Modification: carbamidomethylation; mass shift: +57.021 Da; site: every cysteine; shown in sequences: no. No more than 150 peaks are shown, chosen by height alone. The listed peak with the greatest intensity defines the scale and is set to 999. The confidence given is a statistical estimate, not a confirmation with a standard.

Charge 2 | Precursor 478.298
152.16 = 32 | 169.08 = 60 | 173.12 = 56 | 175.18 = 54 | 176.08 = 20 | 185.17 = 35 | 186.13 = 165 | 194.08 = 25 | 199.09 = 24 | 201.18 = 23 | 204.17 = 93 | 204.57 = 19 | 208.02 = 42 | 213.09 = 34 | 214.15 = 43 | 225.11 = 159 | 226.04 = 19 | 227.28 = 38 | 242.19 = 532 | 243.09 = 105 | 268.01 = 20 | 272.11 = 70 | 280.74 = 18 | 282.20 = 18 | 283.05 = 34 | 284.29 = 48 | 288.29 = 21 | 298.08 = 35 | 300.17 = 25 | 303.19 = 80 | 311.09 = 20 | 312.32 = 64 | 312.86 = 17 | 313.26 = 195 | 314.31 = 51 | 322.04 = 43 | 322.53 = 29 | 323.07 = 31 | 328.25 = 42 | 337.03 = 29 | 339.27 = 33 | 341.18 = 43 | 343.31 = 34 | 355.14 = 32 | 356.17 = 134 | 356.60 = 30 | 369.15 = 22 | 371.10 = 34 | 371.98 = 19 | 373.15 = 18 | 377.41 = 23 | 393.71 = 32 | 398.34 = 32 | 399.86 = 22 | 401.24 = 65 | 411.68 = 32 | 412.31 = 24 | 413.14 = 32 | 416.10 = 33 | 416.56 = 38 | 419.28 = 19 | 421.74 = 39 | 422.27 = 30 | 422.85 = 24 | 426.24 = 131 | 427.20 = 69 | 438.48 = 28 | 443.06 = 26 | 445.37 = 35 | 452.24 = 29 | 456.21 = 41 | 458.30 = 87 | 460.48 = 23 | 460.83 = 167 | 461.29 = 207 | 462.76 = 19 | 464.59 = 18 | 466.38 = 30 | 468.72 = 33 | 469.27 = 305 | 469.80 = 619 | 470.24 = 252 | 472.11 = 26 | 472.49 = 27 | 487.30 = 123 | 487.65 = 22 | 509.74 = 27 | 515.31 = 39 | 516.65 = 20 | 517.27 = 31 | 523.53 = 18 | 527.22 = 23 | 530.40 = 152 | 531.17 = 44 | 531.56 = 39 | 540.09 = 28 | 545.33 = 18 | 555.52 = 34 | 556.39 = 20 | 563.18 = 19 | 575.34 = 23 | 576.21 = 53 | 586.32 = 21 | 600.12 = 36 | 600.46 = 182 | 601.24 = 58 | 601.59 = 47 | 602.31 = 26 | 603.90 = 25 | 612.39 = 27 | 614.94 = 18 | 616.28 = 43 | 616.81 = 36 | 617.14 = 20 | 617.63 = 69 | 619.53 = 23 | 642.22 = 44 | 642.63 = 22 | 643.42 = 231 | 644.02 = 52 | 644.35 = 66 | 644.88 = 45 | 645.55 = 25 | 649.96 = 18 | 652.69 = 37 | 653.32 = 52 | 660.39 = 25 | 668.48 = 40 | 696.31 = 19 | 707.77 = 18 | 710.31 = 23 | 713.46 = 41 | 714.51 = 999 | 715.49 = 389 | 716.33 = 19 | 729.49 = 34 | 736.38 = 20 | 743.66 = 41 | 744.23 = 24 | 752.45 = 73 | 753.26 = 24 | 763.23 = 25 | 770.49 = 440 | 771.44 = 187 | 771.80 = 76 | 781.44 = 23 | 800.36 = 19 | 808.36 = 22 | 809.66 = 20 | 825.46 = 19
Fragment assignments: 169.08 is b2-NH3, 186.13 is b2 or y2-H2O, 204.17 is y2, 225.11 is b3-H2O, 243.09 is b3, 303.19 is y3, 356.17 is b4, 452.24 is b5-NH3, 487.30 is y5, 600.46 is y6, 713.46 is y7, 770.49 is y8, 771.44 is y8 13C
Proposed peptides:
* GQGLLAIVGK | 99%
Mods: none
Explained intensity: 18%
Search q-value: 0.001
Order not fixed by the main ion series: G1-Q2, A6-I7, G9-K10

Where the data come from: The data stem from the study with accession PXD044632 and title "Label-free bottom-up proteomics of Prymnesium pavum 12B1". In terms of species, the sample is from Prymnesium parvum. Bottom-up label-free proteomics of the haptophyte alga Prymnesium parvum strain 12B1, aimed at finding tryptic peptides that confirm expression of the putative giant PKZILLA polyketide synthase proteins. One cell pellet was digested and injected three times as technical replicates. Sample conditions: strain: 12B1; material: lyophilized cell pellet; extract: tryptic peptides (urea/SDS lysate). Digestion protease: trypsin. MS/MS on Orbitrap Fusion, fragmentation by CID. Expect fragment mass errors of up to 0.5 m/z.